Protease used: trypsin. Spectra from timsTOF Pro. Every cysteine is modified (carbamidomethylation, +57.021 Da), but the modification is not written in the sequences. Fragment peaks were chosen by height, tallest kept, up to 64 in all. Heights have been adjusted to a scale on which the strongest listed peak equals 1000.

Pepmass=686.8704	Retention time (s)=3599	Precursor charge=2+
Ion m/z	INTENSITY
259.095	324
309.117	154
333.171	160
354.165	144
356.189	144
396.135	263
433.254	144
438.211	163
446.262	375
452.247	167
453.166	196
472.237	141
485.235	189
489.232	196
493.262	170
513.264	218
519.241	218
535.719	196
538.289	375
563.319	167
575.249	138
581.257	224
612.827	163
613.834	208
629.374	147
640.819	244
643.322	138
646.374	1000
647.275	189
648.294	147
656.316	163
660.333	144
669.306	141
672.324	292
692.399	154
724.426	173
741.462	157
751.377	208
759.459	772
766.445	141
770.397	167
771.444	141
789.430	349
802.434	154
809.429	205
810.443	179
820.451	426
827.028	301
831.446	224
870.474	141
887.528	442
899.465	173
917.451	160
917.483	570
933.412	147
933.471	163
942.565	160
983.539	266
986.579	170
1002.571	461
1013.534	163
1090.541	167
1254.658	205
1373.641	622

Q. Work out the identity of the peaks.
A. 333.171 y3 +GEK; 446.262 y4 +L; 646.374 y6 +SL; 759.459 y7 +I; 887.528 y8 +Q; 259.095 b2 +EE; 741.462 y7-H2O; 983.539 y9-H2O; 613.834 y11-NH3 2+; 354.165 b3-H2O; 485.235 int. ELNQ

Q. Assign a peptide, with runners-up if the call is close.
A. EELNQISLLGEK
Confidence: high
Other possibilities: -

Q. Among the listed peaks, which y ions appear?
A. y3, y4, y6, y7 and y8.

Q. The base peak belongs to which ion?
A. It is y6 at m/z 646.374: the last 6 residues (SLLGEK), charge 1+.

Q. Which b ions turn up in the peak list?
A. b2.

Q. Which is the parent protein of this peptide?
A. Clusterin (LOC109084499, A0A8C1GGE0, Cyprinus carpio), residues 26 to 37; it is shared, with other genes numbering 3.